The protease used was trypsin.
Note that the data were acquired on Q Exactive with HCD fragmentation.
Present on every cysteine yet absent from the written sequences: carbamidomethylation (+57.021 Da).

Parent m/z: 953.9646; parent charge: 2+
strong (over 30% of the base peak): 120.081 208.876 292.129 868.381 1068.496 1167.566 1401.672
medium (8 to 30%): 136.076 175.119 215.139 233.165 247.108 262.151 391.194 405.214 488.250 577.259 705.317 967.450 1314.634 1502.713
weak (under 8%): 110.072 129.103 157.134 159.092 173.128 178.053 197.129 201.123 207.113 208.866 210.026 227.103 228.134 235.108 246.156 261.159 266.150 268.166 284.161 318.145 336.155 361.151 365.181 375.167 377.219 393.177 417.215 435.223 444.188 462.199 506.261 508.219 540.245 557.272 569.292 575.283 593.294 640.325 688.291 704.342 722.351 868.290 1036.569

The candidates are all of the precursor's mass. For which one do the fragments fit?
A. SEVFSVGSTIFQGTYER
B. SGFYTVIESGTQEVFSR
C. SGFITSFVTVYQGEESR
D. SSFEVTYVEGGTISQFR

SGFITSFVTVYQGEESR (C).

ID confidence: 0.99
Annotated peaks: y1 175.119 | y2 262.151 | y3 391.194 | y5 577.259 | y6 705.317 | y7 868.381 | y8 967.450 | y9 1068.496 | y10 1167.566 | y11 1314.634 | y12 1401.672 | y13 1502.713 | b3 292.129 | b4 405.214 | b5 506.261 | b6 593.294 | y6-NH3 688.291 | b5-H2O 488.250 | b6-H2O 575.283 | b7-H2O 722.351 | a4 377.219 | int. VT-CO 173.128 | int. IT-H2O 197.129 | int. VT 201.123 | int. SF-CO 207.113 | int. IT 215.139 | int. FI-CO 233.165 | int. SF 235.108 | int. FI 261.159 | int. TSF-H2O 318.145 | int. TSF 336.155 | int. TSFV 435.223 | imm. F 120.081 | imm. Y 136.076